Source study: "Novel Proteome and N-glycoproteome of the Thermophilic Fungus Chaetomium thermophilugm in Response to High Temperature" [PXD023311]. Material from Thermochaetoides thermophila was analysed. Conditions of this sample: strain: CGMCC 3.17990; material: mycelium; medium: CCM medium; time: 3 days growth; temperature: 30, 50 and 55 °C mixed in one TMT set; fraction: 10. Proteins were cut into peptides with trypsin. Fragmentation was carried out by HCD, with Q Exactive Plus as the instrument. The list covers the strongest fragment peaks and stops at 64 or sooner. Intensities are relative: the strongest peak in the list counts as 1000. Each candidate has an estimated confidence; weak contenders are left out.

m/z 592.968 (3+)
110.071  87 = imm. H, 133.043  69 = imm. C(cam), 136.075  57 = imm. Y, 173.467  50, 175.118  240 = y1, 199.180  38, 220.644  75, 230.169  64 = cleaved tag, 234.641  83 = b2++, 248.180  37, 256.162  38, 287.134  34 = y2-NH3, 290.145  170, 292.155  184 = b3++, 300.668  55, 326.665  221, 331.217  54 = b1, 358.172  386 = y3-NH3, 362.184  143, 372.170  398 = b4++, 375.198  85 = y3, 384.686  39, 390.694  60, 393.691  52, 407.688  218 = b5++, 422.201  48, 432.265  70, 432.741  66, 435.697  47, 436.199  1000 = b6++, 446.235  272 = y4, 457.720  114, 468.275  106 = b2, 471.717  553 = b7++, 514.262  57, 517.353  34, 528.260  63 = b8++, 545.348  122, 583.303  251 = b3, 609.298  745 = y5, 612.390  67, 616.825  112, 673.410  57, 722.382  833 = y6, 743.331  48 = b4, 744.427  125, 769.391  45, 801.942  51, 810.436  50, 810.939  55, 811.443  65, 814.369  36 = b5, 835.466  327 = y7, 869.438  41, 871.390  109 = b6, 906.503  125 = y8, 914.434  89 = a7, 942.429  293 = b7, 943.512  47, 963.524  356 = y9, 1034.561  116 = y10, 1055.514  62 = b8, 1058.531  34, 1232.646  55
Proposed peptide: [TMT6plex]-THDC[Carbamidomethyl]AGAILYAAER [0.99]
Matched intensity: 76%
Bonds covered: 12 of 13
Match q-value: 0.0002
Source protein: Isovaleryl-CoA dehydrogenase-like protein (CTHT_0013310, G0S1E5)
Precursor neutral mass: 1775.882 Da
Order taken from the database: A12-E13